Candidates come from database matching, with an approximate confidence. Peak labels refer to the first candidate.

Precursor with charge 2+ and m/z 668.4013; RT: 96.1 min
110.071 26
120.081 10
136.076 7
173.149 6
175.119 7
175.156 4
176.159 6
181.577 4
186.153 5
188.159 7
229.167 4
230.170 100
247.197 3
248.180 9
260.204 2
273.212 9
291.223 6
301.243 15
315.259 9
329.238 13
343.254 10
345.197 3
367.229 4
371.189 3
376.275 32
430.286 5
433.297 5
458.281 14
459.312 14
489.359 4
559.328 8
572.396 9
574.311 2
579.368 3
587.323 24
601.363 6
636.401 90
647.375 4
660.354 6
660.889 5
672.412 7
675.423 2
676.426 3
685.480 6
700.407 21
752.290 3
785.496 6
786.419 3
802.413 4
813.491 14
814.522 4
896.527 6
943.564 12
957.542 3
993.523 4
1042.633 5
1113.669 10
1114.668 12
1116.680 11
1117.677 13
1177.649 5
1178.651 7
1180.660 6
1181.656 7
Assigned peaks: tag ion (230.170); precursor-64^2 (636.401); y(1) (376.275); b(3) (587.323); b(4) (700.407); a(1) (301.243); b(5) (813.491); y(2)-64 (459.312); b(2) (458.281); b(1) (329.238); y(6)-64 (943.564); y(3)-64 (572.396); a(3) (559.328); a(4) (672.412); y(4)-64 (685.480); b(6)-64 (896.527); a(5) (785.496); a(2) (430.286); y(5)-64 (814.522)
Proposed peptides:
#1 [TMT6plex]-VEELLM[Oxidation]K[TMT6plex] | very high, 98%
Molecular formula: C54[13C]8H108N10[15N]2O17S
Intensity explained: 59%
Backbone bonds with an ion: 6 of 6
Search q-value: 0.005
From protein: S phase cyclin A-associated protein in the ER (Scaper, F8VQ70)
Location: 687-693
Organism: Mus musculus
Measured neutral mass: 1334.788 Da
Residues whose order the peaks leave open: none

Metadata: Taxon: Mus musculus. Experimental condition: strain: C57BL/6J background; material: hippocampus; time: postnatal day 20; extract: total proteome (phospho-enrichment flow-through), high-pH reversed-phase fraction; tmt mix: 5 control and 5 Ndr1/2 double knockout hippocampi; fraction: high-pH fraction 4. Cleavage enzyme: trypsin. Acquisition details: instrument Orbitrap Eclipse, fragmentation HCD.